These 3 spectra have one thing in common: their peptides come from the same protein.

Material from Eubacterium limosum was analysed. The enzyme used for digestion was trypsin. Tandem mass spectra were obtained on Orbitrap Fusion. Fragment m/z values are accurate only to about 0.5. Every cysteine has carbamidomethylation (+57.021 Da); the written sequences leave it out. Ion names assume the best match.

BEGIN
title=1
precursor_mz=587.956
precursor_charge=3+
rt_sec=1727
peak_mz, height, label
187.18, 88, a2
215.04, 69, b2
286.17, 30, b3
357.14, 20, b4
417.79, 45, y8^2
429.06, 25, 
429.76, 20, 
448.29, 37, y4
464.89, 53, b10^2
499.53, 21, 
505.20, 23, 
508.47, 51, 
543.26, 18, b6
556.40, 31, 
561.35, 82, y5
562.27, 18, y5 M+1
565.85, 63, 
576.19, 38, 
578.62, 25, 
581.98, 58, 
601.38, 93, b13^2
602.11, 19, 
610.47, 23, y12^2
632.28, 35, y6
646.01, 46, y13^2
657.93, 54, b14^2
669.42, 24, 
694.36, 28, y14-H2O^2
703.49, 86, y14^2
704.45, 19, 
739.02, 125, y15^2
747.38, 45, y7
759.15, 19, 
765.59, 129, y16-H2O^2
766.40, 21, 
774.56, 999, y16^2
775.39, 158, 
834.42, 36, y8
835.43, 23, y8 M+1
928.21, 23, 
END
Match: DVAADAADKASDAIDSVK
Estimated confidence: 0.99

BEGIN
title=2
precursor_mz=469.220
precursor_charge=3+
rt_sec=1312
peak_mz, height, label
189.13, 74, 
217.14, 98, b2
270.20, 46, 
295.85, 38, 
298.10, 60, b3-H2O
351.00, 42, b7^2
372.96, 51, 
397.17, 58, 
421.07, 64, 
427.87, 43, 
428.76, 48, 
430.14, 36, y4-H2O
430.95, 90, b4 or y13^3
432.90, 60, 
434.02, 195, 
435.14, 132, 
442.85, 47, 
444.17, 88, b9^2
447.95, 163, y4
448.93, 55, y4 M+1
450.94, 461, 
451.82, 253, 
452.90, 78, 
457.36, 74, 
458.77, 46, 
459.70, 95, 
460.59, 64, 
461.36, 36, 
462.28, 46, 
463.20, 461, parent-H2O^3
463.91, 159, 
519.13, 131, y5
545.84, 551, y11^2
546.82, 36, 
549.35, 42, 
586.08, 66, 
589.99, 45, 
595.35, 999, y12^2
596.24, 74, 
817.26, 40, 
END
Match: DTVDAAKDAADDAK
Estimated confidence: 0.99

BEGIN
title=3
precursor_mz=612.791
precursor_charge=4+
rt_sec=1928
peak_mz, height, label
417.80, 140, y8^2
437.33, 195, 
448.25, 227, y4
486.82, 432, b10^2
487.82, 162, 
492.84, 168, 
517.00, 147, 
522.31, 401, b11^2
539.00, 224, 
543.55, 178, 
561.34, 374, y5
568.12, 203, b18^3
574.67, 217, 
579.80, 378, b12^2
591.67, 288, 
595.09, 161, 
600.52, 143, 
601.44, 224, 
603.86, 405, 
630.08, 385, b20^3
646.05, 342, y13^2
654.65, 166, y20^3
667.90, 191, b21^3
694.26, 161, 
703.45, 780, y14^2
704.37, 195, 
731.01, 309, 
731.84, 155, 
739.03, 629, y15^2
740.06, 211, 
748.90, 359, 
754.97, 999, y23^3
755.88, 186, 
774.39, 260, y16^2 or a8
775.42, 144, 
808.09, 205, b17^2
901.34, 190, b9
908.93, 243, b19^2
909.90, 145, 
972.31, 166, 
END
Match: DAADDAKDVAADAADKASDAIDSVK
Estimated confidence: 0.99

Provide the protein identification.
YtxH domain-containing protein (B2M23_11735, A0AAC9W2Y6).

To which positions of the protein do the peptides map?
DTVDAAKDAADDAK (121-134), DAADDAKDVAADAADKASDAIDSVK (128-152), DVAADAADKASDAIDSVK (135-152).

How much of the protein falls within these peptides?
The coverage comes to 32 of 161 residues, or 20%.